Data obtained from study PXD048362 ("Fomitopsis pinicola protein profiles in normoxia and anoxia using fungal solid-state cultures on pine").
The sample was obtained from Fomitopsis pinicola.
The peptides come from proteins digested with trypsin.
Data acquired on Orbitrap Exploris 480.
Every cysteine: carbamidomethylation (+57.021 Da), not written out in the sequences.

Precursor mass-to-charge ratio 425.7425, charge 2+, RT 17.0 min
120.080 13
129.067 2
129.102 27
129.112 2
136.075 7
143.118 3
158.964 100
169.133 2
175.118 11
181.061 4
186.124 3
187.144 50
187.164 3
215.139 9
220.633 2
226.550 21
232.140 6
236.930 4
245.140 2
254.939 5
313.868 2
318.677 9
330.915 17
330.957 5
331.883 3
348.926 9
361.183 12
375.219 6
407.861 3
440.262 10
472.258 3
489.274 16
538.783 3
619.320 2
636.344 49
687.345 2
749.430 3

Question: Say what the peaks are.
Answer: y1 at 175.12, y2 at 232.14, y3 at 361.18, y4 at 489.27, y4++ at 245.14, y5 at 636.34, y5++ at 318.68, y6 at 749.43, y6++ at 375.22, b2 at 215.14, y5-NH3 at 619.32, a2 at 187.14, imm. F at 120.08, imm. R at 129.11

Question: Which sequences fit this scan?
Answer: TLFKEGR - 0.99